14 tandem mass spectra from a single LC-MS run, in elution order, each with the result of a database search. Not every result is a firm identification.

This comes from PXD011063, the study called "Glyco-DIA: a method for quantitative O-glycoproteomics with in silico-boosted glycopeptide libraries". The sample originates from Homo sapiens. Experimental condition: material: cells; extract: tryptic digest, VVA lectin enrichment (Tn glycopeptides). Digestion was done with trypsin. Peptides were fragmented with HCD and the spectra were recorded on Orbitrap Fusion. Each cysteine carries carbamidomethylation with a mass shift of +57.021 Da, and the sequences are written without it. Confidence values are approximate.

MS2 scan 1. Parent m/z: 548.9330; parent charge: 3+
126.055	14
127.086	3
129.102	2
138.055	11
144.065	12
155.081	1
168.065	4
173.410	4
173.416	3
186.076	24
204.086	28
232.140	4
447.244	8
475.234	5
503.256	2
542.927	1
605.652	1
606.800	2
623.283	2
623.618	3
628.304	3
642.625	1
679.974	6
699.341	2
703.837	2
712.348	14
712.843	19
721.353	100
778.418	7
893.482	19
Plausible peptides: unassigned

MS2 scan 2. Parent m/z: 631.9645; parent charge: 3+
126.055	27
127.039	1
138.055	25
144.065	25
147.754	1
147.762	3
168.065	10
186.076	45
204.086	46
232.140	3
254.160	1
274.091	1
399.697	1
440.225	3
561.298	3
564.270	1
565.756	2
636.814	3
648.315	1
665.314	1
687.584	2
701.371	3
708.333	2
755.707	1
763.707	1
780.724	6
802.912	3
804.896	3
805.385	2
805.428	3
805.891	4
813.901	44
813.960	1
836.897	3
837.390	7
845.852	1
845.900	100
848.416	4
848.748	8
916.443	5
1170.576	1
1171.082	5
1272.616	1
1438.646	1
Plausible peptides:
1. RPGEPFNGQM[Oxidation]VT[Glycan:O-HexNAc1]EGR	0.90
Peak annotations: 138.055 -> HexNAc fragment oxonium, 144.065 -> HexNAc fragment oxonium, 168.065 -> HexNAc-2H2O oxonium, 186.076 -> HexNAc-H2O oxonium, 204.086 -> HexNAc oxonium, 232.140 -> y2, 254.160 -> b2, 399.697 -> b7^2, 440.225 -> b4, 561.298 -> y5, 564.270 -> Y0^3, 565.756 -> b10^2, 708.333 -> y6, 837.390 -> b8-H2O, 845.900 -> Y0^2

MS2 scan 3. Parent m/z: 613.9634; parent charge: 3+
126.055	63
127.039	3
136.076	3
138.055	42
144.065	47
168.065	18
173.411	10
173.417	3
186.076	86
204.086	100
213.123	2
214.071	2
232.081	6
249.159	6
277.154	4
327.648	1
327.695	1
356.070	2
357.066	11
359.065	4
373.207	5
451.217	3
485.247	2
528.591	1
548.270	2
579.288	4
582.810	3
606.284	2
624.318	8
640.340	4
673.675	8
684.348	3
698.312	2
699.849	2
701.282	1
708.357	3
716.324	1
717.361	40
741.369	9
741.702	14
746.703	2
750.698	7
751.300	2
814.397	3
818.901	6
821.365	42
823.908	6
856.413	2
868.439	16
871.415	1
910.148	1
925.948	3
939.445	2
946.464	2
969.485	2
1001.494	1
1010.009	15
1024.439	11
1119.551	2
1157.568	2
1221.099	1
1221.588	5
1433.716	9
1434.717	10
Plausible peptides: unknown

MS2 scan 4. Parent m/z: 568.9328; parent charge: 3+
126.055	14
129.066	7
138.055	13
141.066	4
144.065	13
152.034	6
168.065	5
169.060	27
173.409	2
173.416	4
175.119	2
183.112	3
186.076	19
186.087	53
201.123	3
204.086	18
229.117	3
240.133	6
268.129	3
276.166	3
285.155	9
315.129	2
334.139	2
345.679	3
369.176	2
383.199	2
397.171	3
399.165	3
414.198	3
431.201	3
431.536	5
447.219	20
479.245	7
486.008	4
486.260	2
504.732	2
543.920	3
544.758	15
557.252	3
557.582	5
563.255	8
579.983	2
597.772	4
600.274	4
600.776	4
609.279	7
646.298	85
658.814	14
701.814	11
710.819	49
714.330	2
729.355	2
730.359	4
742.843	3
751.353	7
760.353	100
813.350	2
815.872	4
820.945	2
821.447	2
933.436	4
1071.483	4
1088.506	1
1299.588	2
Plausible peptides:
1. GQVEPWDERET[Glycan:O-HexNAc1]R	0.90
Peak annotations: 138.055 -> HexNAc fragment oxonium, 144.065 -> HexNAc fragment oxonium, 168.065 -> HexNAc-2H2O oxonium, 169.060 -> b2-NH3, 175.119 -> y1, 186.076 -> HexNAc-H2O oxonium, 186.087 -> b2, 204.086 -> HexNAc oxonium, 268.129 -> b3-NH3, 276.166 -> y2, 285.155 -> b3, 345.679 -> y5^2, 397.171 -> b4-NH3, 399.165 -> int(PWD), 414.198 -> b4, 544.758 -> y8^2, 600.274 -> y9-H2O^2, 600.776 -> y9-H2O^2 M+1, 609.279 -> y9^2, 658.814 -> y10^2, 714.330 -> y11-NH3^2, 751.353 -> Y0^2, 813.350 -> int(PWDERE), 1071.483 -> y8-NH3, 1088.506 -> y8, 1299.588 -> y10-NH3

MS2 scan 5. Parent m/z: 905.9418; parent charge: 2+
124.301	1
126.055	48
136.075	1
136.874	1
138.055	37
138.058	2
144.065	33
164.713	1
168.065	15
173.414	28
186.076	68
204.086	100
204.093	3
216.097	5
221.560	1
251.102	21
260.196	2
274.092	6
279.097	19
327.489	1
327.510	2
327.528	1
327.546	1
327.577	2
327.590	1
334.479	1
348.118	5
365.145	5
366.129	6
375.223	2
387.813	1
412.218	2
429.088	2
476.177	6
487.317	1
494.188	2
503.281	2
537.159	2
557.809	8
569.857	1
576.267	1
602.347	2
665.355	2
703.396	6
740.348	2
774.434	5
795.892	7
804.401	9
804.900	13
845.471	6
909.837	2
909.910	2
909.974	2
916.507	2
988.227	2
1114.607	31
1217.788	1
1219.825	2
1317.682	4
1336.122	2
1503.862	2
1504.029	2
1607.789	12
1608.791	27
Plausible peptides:
1. DYSQPTAAATVQDIK with O-linked sugar of composition HexNAc1 (+203.079 Da) (unlocalised)	0.90
Peak annotations: 136.075 -> imm(Y), 138.055 -> HexNAc fragment oxonium, 144.065 -> HexNAc fragment oxonium, 168.065 -> HexNAc-2H2O oxonium, 186.076 -> HexNAc-H2O oxonium, 204.086 -> HexNAc oxonium, 216.097 -> int(SQ), 251.102 -> a2, 260.196 -> y2, 279.097 -> b2, 348.118 -> b3-H2O, 366.129 -> b3, 375.223 -> y3, 412.218 -> int(PTAAA), 476.177 -> b4-H2O, 494.188 -> b4, 503.281 -> y4, 557.809 -> y11^2, 602.347 -> y5, 665.355 -> y13^2, 703.396 -> y6, 774.434 -> y7, 804.401 -> Y0^2, 804.900 -> Y0^2 M+1, 845.471 -> y8, 916.507 -> y9, 1114.607 -> y11, 1607.789 -> Y0

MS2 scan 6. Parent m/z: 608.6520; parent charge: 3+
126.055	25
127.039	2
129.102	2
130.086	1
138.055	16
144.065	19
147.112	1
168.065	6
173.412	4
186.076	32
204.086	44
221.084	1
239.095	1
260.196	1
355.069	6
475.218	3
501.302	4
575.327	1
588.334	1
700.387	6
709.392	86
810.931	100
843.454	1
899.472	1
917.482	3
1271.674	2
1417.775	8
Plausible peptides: no reliable match

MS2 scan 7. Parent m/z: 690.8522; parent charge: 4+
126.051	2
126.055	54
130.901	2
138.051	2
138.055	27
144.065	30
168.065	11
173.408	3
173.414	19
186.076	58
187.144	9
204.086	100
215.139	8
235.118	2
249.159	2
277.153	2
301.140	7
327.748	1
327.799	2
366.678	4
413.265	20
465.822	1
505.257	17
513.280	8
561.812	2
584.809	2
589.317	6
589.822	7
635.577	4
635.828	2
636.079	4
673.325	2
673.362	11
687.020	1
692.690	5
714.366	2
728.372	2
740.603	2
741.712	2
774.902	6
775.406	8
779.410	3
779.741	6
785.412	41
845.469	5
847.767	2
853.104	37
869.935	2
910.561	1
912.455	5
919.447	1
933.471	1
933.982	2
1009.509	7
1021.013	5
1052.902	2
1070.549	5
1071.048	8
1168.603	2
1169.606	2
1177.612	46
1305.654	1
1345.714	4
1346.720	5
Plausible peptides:
1. TLVSSKPQAHGAPAPPSGSAPHFL + O-linked sugar of composition HexNAc2 (+406.159 Da) (site open)	0.90
Peak annotations: 138.055 -> HexNAc fragment oxonium, 144.065 -> HexNAc fragment oxonium, 168.065 -> HexNAc-2H2O oxonium, 186.076 -> HexNAc-H2O oxonium, 187.144 -> a2, 204.086 -> HexNAc oxonium, 215.139 -> b2, 235.118 -> int(PH), 505.257 -> y10^2, 513.280 -> y4, 589.317 -> b12^2, 589.822 -> b12^2 M+1, 673.362 -> b14^2, 692.690 -> b22^3, 728.372 -> y7, 741.712 -> b23^3, 785.412 -> Y0^3, 853.104 -> Y1^3, 869.935 -> y18^2, 912.455 -> y9, 933.982 -> y19^2, 1009.509 -> y10, 1021.013 -> y21^2, 1070.549 -> y22^2, 1071.048 -> y22^2 M+1, 1305.654 -> y14, 1345.714 -> b14, 1346.720 -> b14 M+1

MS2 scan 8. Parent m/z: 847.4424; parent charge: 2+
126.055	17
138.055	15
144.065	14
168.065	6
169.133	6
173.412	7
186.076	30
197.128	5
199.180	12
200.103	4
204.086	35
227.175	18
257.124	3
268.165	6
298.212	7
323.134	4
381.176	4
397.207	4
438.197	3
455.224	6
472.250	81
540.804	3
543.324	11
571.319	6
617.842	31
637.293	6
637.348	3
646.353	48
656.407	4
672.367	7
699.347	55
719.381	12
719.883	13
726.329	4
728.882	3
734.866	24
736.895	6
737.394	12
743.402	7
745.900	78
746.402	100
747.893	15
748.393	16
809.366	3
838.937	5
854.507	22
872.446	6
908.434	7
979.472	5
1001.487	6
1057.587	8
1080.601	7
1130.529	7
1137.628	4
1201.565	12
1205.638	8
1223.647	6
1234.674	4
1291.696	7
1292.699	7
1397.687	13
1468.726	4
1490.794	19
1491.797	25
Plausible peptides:
1. AQGPGPEPTLGPLTR + O-linked sugar of composition HexNAc1 (+203.079 Da) (site open)	0.90
Peak annotations: 138.055 -> HexNAc fragment oxonium, 144.065 -> HexNAc fragment oxonium, 168.065 -> HexNAc-2H2O oxonium, 186.076 -> HexNAc-H2O oxonium, 200.103 -> b2, 204.086 -> HexNAc oxonium, 257.124 -> b3, 268.165 -> int(LGP), 381.176 -> int(PGPE), 540.804 -> y10^2, 543.324 -> y5, 617.842 -> y12^2, 637.293 -> b7, 637.348 -> y13-H2O^2, 646.353 -> y13^2, 656.407 -> y6, 745.900 -> Y0^2, 746.402 -> Y0^2 M+1, 854.507 -> y8, 1080.601 -> y10, 1137.628 -> y11, 1234.674 -> y12, 1291.696 -> y13, 1292.699 -> y13 M+1, 1490.794 -> Y0, 1491.797 -> Y0 M+1

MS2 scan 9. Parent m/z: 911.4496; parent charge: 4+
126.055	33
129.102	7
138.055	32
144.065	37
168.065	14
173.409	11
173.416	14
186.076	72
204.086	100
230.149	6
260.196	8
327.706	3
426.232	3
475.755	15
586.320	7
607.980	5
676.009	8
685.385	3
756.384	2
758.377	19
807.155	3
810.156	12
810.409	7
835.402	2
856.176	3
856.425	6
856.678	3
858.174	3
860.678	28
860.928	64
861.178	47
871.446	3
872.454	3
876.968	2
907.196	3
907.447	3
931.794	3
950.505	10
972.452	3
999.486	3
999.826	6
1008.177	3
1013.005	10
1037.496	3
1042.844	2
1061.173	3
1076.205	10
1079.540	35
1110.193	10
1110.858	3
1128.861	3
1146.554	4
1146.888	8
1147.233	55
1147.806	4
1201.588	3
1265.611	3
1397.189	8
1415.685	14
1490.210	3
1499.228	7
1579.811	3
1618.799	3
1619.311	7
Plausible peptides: no peptide assigned

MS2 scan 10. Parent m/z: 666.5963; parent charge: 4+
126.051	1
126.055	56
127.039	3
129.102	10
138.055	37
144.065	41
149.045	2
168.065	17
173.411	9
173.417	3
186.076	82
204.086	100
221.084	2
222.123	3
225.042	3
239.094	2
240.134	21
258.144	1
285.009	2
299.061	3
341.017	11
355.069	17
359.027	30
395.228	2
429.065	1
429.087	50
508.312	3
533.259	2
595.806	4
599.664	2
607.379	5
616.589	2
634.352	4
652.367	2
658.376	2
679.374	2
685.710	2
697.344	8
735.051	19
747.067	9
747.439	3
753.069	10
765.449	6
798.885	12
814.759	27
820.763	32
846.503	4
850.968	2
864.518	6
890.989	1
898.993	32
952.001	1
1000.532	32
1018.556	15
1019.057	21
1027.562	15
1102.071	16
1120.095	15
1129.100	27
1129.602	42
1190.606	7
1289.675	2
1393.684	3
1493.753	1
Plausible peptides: no confident match

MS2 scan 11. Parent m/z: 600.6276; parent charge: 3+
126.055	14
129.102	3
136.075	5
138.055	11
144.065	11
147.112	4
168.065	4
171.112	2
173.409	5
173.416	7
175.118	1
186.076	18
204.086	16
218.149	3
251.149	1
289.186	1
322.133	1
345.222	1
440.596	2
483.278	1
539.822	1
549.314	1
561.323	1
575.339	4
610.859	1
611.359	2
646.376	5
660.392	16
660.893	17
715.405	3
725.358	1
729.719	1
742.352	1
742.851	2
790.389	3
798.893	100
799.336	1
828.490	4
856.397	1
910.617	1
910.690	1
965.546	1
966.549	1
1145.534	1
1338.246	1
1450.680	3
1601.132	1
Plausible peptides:
1. LNDRIEMWS[Glycan:O-HexNAc1]YAAK	0.90
Peak annotations: 129.102 -> y1-H2O, 136.075 -> imm(Y), 138.055 -> HexNAc fragment oxonium, 144.065 -> HexNAc fragment oxonium, 147.112 -> y1, 168.065 -> HexNAc-2H2O oxonium, 186.076 -> HexNAc-H2O oxonium, 204.086 -> HexNAc oxonium, 218.149 -> y2, 289.186 -> y3, 725.358 -> y6, 742.352 -> y12^2, 742.851 -> y12^2 M+1, 798.893 -> Y0^2, 856.397 -> y7, 1145.534 -> b9, 1450.680 -> b12

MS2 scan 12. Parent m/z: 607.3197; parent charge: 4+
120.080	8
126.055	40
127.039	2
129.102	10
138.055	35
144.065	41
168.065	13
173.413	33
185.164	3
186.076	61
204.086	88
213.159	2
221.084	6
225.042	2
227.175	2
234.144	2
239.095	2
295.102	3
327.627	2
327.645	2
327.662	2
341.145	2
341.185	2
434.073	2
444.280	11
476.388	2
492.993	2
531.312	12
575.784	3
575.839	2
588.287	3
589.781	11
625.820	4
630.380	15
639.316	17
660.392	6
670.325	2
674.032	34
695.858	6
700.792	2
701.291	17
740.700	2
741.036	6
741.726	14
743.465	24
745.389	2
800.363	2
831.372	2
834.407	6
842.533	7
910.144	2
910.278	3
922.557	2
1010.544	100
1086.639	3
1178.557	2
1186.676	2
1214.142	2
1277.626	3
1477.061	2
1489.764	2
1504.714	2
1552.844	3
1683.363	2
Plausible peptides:
1. GGPEKHEVTGWVLVSPLSK, carrying O-linked sugar of composition HexNAc2 (+406.159 Da) at an undetermined site	0.90
Peak annotations: 129.102 -> y1-H2O, 138.055 -> HexNAc fragment oxonium, 144.065 -> HexNAc fragment oxonium, 168.065 -> HexNAc-2H2O oxonium, 185.164 -> int(VL-CO), 186.076 -> HexNAc-H2O oxonium, 204.086 -> HexNAc oxonium, 213.159 -> int(VL), 234.144 -> y2, 341.145 -> b4, 444.280 -> y4, 531.312 -> y5, 588.287 -> b6-H2O, 589.781 -> b11^2, 630.380 -> y6, 639.316 -> b12^2, 674.032 -> Y0^3, 695.858 -> b13^2, 741.726 -> Y1^3, 743.465 -> y7, 745.389 -> b14^2, 834.407 -> b8, 842.533 -> y8, 1010.544 -> Y0^2, 1178.557 -> b11, 1186.676 -> y11, 1277.626 -> b12, 1489.764 -> b14

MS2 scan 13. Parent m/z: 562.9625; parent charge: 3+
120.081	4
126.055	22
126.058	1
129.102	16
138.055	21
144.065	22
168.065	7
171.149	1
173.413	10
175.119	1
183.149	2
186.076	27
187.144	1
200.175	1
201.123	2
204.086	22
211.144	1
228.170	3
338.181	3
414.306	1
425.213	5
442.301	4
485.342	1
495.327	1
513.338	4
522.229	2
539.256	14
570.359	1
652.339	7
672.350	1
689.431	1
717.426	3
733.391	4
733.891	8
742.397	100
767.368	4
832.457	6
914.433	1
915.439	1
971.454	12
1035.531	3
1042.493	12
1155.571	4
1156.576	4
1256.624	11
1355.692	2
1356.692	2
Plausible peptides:
1. KVTIAGFDLNSYR and O-linked sugar of composition HexNAc1 (+203.079 Da), position not fixed by the fragments	0.90
Peak annotations: 120.081 -> imm(F), 138.055 -> HexNAc fragment oxonium, 144.065 -> HexNAc fragment oxonium, 168.065 -> HexNAc-2H2O oxonium, 175.119 -> y1, 186.076 -> HexNAc-H2O oxonium, 200.175 -> a2, 201.123 -> int(VT), 204.086 -> HexNAc oxonium, 211.144 -> b2-NH3, 228.170 -> b2, 338.181 -> y2, 414.306 -> a4, 425.213 -> y3, 442.301 -> b4, 485.342 -> a5, 495.327 -> b5-H2O, 513.338 -> b5, 522.229 -> y4-NH3, 539.256 -> y4, 570.359 -> b6, 652.339 -> y5, 689.431 -> a7, 717.426 -> b7, 742.397 -> Y0^2, 767.368 -> y6, 832.457 -> b8, 914.433 -> y7, 915.439 -> y7 M+1, 971.454 -> y8, 1042.493 -> y9, 1155.571 -> y10, 1156.576 -> y10 M+1, 1256.624 -> y11, 1355.692 -> y12, 1356.692 -> y12 M+1

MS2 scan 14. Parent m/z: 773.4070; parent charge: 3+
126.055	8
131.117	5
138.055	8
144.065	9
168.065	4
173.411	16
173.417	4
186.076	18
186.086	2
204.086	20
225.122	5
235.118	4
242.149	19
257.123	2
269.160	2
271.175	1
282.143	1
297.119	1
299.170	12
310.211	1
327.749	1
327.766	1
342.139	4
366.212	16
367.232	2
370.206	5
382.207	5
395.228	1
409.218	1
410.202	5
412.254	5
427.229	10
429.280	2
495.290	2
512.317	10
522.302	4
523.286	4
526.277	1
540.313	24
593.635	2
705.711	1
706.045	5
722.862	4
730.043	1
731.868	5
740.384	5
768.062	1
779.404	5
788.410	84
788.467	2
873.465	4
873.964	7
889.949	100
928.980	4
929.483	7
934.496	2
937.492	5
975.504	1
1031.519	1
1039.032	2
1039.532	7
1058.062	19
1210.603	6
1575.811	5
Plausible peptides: no reliable match